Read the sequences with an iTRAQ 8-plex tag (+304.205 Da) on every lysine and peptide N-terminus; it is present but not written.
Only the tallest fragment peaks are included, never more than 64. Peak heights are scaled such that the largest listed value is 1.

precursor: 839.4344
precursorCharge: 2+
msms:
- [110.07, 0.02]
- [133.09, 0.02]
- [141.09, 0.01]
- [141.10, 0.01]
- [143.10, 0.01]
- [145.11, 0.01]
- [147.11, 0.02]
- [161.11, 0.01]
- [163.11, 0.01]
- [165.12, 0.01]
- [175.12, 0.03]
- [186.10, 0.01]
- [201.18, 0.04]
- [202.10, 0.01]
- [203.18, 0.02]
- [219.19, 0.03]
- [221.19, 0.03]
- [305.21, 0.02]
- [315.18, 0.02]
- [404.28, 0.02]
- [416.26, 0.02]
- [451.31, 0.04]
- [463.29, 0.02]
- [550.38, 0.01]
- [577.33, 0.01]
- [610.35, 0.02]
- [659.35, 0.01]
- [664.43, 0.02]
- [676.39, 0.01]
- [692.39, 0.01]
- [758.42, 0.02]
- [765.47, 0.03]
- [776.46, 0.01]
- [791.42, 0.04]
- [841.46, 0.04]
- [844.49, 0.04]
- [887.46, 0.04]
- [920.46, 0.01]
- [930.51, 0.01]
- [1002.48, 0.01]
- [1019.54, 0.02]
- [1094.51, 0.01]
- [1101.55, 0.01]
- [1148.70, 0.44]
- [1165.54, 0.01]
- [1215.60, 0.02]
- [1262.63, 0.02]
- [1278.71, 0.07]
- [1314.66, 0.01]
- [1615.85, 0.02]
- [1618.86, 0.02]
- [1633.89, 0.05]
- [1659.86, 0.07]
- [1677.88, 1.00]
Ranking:
1. VEEELDRAQER, 0.20
2. EEEDREVAAAVR, 0.05
3. something else, 0.75
Identified fragments, taking the likeliest candidate:
mz,ion
175.12,y(1)
305.21,cleaved tag
404.28,b(1)
659.35,y(5)
791.42,b(4)
887.46,y(7)
1019.54,b(6)
1677.88,parent

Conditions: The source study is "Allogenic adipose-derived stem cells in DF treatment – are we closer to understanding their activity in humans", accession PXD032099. The sample originates from Homo sapiens. Experimental condition: material: wound scraping; clinical group: neuropathic diabetic foot ulcer. Digestion enzyme: trypsin. The peptides were measured on Q Exactive. Fragments with a clear isotope pattern were recalculated as singly charged ions.